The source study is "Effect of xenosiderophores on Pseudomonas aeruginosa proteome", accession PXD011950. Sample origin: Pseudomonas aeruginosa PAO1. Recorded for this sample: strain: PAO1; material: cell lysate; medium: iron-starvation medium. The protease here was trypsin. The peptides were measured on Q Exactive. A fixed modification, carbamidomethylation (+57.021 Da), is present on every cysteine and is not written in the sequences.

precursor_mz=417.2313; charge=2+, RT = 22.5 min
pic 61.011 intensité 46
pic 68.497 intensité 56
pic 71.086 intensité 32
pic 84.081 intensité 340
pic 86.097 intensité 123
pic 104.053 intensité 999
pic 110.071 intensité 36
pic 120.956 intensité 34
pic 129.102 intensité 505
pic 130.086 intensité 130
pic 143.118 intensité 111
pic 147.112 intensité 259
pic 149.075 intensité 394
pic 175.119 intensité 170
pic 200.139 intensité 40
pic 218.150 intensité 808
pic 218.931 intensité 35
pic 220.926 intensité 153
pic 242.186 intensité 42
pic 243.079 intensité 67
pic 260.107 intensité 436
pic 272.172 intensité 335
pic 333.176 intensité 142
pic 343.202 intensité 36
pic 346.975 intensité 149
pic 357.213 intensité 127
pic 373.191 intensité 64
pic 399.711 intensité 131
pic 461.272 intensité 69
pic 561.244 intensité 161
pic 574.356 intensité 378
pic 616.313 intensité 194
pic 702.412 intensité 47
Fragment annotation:
147.112  y1
218.150  y2
333.176  y3
461.272  y4
574.356  y5
702.412  y6
260.107  b2
373.191  b3
616.313  b5
129.102  y1-H2O
130.086  y1-NH3
200.139  y2-H2O
343.202  y6-NH3^2
243.079  b2-NH3
242.186  int. LK
357.213  int. LKD
84.081  K-NH3 immonium
86.097  L/I immonium
104.053  M immonium
Putative peptide: MQLKDAK (prob. 0.99)
Calculated mass: 832.4477 Da | Intensity explained: 72% | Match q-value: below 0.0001 | Taxon: Pseudomonas aeruginosa